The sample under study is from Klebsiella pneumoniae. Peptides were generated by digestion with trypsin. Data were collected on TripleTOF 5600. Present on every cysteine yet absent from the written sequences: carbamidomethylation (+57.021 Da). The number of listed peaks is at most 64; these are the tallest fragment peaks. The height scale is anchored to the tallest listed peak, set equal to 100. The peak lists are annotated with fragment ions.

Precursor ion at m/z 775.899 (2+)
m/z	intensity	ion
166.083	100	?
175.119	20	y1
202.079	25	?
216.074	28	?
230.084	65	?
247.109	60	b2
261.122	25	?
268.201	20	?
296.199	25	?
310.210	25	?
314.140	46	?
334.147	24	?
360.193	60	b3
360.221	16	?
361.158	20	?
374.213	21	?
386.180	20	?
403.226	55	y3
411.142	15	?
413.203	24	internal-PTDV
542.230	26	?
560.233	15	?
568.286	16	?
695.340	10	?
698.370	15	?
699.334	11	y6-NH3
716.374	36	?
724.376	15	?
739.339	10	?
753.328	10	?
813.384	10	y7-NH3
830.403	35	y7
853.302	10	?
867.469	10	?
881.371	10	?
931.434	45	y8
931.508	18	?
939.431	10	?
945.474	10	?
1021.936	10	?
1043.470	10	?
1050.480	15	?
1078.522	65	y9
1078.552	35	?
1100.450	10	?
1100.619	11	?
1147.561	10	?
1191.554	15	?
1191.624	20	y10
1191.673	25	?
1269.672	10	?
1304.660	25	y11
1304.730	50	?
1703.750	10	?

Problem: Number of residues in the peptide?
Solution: 13 residues.

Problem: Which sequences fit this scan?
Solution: {"VM(+15.99)LLFTNPTDVER": 0.99}

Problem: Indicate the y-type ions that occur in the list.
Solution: y1, y3, y7, y8, y9, y10 and y11.

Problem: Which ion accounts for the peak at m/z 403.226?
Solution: The ion y3 accounts for m/z 403.226: the last 3 residues (VER), charge 1+.

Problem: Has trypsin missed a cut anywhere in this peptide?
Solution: No missed cleavages.